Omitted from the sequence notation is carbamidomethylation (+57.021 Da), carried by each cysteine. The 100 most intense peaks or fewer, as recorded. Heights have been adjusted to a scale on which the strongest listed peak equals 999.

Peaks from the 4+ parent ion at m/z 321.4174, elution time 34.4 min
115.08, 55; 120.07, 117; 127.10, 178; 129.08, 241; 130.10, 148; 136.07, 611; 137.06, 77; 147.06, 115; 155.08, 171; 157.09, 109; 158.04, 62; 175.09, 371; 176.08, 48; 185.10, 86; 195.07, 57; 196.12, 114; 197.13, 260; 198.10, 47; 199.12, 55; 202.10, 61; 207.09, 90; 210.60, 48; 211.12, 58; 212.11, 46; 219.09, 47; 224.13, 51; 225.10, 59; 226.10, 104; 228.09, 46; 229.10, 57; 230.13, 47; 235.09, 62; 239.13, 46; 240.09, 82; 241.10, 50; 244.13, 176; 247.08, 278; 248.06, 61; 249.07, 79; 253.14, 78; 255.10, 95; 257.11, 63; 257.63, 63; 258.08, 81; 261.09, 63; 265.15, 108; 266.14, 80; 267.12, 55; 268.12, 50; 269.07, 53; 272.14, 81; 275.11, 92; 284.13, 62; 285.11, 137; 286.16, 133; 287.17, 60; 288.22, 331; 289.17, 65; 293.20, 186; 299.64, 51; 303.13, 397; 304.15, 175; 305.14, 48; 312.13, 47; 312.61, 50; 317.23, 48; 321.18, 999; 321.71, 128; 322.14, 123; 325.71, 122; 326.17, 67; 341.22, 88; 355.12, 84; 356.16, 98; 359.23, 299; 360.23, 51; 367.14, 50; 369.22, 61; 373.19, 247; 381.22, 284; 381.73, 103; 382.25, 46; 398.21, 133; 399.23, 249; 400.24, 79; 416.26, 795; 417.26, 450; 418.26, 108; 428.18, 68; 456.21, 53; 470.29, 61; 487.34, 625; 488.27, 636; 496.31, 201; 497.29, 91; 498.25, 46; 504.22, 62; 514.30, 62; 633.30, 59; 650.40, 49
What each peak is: {"147.06": "y1 +K", "303.13": "y2 +R", "416.26": "y3 +L", "487.34": "y4 +A", "650.40": "y5 +Y", "325.71": "y5^2", "258.08": "b2 +KE", "373.19": "b3 +D", "504.22": "b4 +M", "633.30": "b5 +E", "129.08": "y1-H2O", "240.09": "b2-H2O", "355.12": "b3-H2O", "356.16": "b3-NH3", "136.07": "Y immonium"}
Putative IDs:
#1 KEDMEYALRK [near certain]
Modifications: none
Elemental formula: C55H91N15O18S
Precursor mass error: +1.4 ppm
Explained intensity: 26%
Bonds covered: 8 of 9
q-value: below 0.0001
Protein: Serine/arginine-rich splicing factor 9 (SRSF9, Q13242)
Observed mass: 1281.640 Da
Order taken from the database: K1-E2

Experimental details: Material from Homo sapiens was analysed. The proteins had been digested by trypsin. The instrument in this experiment was Orbitrap Fusion Lumos; ions were fragmented by HCD. Low-resolution MS/MS; allow 0.5 m/z on fragment masses.